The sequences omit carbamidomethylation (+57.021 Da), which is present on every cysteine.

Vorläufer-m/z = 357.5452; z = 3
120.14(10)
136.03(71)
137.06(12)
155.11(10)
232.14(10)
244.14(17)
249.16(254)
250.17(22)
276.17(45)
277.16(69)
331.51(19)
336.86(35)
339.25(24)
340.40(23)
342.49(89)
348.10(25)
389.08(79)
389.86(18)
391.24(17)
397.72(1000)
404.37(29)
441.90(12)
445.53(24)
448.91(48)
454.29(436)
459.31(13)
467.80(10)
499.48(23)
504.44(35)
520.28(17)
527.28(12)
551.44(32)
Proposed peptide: YINEFLK[+8.0142]K[+8.0142]
P(correct): 99%
Formula: C39[13C]12H79N7[15N]4O13 | Error: -0.5 ppm | Bond coverage: 4 of 7 | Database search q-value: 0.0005 | From protein: Oligopeptidase F (NWMN_0870, A0A0H3KBV6) | Species: Staphylococcus aureus
Assigned peaks:
249.16,a2
276.17,y4^2+
277.16,b2
397.72,y6^2+
404.37,y3
454.29,y7^2+
520.28,b4
551.44,y4

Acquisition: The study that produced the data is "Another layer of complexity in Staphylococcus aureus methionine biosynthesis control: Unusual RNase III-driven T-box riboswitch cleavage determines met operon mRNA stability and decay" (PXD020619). Species of origin: Staphylococcus aureus subsp. aureus str. Newman. The sample: strain: Newman; material: cells; medium: chemically defined medium without methionine; treatment: methionine addition after methionine deprivation; dose: 10 mM methionine. The peptides come from proteins digested with trypsin. Fragment m/z values are accurate only to about 0.5.